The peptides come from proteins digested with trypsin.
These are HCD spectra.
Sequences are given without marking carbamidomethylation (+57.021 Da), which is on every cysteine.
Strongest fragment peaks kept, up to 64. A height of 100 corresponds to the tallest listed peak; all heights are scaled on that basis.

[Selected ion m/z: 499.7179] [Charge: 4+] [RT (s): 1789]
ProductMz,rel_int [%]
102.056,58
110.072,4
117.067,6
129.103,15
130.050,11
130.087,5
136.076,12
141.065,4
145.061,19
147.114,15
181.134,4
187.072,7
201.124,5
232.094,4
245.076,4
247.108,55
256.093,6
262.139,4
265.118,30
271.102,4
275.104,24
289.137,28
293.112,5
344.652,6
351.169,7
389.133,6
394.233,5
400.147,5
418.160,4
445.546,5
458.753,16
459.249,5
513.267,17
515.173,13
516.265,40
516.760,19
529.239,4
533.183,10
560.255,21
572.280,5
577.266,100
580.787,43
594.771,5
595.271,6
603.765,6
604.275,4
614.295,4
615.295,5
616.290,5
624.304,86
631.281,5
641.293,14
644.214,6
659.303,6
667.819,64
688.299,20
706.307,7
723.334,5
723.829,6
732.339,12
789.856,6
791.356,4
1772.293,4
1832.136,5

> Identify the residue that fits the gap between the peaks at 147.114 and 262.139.
The gap is 115.025, which matches aspartate (D), residue mass 115.027.

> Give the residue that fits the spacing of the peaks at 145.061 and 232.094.
With a residue mass of 87.032, serine (S) matches the gap of 87.033.

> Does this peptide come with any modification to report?
No reportable modification.

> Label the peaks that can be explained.
  147.114 y1
  262.139 y2
  394.233 y7^2
  458.753 y8^2
  516.265 y9^2
  580.787 y10^2
  624.304 y11^2
  667.819 y12^2
  445.546 y12^3
  732.339 y13^2
  789.856 y14^2
  145.061 b2
  232.094 b3
  418.160 b5
  533.183 b6
  129.103 y1-H2O
  130.087 y1-NH3
  572.280 y10-NH3^2
  615.295 y11-H2O^2
  659.303 y12-NH3^2
  723.334 y13-H2O^2
  723.829 y13-NH3^2
  271.102 b4-H2O
  400.147 b5-H2O
  515.173 b6-H2O
  644.214 b7-H2O
  117.067 a2
  187.072 int GE
  245.076 int ED
  389.133 int SGED
  102.056 immonium E

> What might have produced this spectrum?
* SGSGEDESSEDEARAARDK: 99%

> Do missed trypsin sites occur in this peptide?
2 (after R14 and R17).